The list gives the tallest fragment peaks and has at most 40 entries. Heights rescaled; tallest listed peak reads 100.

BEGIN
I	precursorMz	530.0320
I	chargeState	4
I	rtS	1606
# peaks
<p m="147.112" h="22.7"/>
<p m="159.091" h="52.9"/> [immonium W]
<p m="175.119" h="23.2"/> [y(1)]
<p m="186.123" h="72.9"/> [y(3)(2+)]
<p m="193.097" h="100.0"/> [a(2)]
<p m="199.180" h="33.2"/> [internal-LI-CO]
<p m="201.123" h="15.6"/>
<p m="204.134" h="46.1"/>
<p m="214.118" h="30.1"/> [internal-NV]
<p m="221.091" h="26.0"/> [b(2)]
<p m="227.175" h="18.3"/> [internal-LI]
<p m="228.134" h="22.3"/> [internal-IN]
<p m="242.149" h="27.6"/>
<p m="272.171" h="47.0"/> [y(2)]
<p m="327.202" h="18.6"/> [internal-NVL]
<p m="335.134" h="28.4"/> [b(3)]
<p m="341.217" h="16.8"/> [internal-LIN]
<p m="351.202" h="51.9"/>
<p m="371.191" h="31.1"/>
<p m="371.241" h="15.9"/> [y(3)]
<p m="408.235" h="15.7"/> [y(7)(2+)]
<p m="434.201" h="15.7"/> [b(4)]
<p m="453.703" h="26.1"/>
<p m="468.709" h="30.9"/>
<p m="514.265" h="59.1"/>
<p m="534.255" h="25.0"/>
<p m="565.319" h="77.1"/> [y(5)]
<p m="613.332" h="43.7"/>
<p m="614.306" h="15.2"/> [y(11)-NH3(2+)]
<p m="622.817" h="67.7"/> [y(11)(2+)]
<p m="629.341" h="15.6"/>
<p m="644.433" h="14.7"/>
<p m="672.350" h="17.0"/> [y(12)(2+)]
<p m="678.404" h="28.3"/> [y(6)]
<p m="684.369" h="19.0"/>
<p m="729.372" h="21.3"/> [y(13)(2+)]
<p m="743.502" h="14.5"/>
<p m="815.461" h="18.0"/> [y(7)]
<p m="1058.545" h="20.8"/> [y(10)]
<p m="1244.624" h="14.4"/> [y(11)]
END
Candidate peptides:
- GYNVLINVWGADHIGHVPR, probability 99%
PTMs: none | Theoretical neutral mass: 2116.0966 Da | Share of listed intensity explained: 65% | Bond coverage: 13 of 18 | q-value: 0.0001 | Protein: Arginine--tRNA ligase (argS, B5Y8A2) | Species: Coprothermobacter proteolyticus | Order not shown by the fragments: G1-Y2, G10-D12, G15-H16
Likely co-fragmented peptide: IQEYLGDSAVYFGK (3+), giving 147.112 (y(1)), 204.134 (y(2)), 242.149 (b(2)), 351.202 (y(3)), 371.191 (b(3)), 514.265 (y(4)), 534.255 (b(4)), 613.332 (y(5)), 684.369 (y(6))

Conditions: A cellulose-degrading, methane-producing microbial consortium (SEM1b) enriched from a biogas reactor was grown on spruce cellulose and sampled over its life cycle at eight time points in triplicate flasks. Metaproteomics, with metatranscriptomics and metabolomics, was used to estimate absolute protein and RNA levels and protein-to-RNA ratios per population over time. Sample details: organism: SEM1b microbial consortium (Ruminiclostridium thermocellum, Coprothermobacter proteolyticus, Methanothermobacter thermautotrophicus and others); material: cells from culture; medium: spruce cellulose medium; time: 18 h. Digestion of the proteins employed trypsin. Spectra were recorded on Q Exactive using HCD fragmentation.